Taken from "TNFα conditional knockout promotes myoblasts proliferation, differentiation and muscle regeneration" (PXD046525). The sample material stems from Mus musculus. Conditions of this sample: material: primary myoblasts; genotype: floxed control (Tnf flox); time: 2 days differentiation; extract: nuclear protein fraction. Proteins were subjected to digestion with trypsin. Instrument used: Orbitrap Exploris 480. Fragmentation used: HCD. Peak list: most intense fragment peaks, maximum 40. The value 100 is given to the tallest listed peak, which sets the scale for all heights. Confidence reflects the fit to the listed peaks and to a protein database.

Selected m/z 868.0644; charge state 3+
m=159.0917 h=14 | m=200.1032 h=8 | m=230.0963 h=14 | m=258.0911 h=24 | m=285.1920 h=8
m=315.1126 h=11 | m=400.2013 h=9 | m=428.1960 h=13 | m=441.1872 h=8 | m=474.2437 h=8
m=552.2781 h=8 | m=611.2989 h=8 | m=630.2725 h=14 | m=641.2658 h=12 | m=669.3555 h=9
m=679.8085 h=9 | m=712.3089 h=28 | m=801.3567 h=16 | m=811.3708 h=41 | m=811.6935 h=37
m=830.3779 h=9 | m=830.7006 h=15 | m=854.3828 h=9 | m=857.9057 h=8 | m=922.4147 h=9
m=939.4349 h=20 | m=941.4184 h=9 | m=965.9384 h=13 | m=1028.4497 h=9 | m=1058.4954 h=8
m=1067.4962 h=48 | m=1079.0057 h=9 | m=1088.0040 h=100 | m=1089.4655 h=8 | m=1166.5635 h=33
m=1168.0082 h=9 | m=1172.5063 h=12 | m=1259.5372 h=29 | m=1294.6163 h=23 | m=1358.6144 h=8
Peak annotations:
  474.2437 y4
  611.2989 y5
  854.3828 y8
  941.4184 y9
  1028.4497 y10
  1172.5063 y12
  1259.5372 y13
  630.2725 y13 2+
  1358.6144 y14
  679.8085 y14 2+
  801.3567 y16 2+
  857.9057 y17 2+
  922.4147 y18 2+
  965.9384 y19 2+
  1088.0040 y21 2+
  1168.0082 y22 2+
  428.1960 b4
  1058.4954 b10
  400.2013 y3-NH3
  1079.0057 y21-H2O 2+
  230.0963 internal PC[+57.0215]-CO
  258.0911 internal PC[+57.0215]
  315.1126 internal GPC[+57.0215]
  159.0917 immonium W
Assignment: LGPC[+57.0215]PFSELGWVSGSSSGGEHGNQR
ID confidence: 99%
Mods: carbamidomethylation on C4
Chemical formula: C110H164N34O38S
Intensity explained: 54%
Cleavages seen: 15 of 24
From protein: Microtubule-associated protein (Map4, A0A0G2JFH2)
Taxon: Mus musculus
Measured neutral mass: 2601.171 Da